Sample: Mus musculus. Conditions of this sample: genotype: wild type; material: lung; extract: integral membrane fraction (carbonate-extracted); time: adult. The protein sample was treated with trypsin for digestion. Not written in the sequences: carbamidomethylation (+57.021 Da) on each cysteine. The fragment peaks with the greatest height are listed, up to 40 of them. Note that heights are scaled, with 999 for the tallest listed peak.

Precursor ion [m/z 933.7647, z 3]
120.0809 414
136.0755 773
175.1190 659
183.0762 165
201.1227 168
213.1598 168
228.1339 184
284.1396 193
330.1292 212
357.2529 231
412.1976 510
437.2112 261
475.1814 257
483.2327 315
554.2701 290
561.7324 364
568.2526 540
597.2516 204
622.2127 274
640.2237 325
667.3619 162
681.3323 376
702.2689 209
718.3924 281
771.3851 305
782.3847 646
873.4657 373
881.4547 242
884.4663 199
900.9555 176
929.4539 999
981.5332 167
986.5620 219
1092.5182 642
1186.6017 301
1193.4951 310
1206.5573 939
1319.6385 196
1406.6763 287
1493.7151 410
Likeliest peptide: EAEYM(+15.99)PWQAALSSLNYFTLMFDR (0.99)
Theoretical neutral mass: 2798.2720 Da; Precursor error: +0.1 ppm; Backbone bonds with an ion: 14 of 22; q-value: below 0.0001; Protein match: Aminopeptidase N (Anpep, P97449); Protein positions: 688-710; Taxon: Mus musculus; Precursor neutral mass: 2798.272 Da; Stretches of unproven order: E1-E3, Y4-M5, P6-A10, F21-D22
Peak assignments:
| m/z | ion |
|---|---|
| 120.0809 | Imm-F |
| 136.0755 | Imm-Y |
| 175.1190 | y1 |
| 183.0762 | b2-H2O |
| 201.1227 | int(LS) |
| 228.1339 | int(LN) |
| 284.1396 | int(PW) |
| 330.1292 | b3 |
| 412.1976 | int(PWQ) |
| 437.2112 | y3 |
| 475.1814 | b4-H2O |
| 483.2327 | int(PWQA) |
| 554.2701 | int(PWQAA) |
| 568.2526 | y4 |
| 622.2127 | b5-H2O |
| 640.2237 | b5 |
| 681.3323 | y5 |
| 782.3847 | y6 |
| 929.4539 | y7 |
| 1092.5182 | y8 |
| 1193.4951 | b10 |
| 1206.5573 | y9 |
| 1319.6385 | y10 |
| 1406.6763 | y11 |
| 1493.7151 | y12 |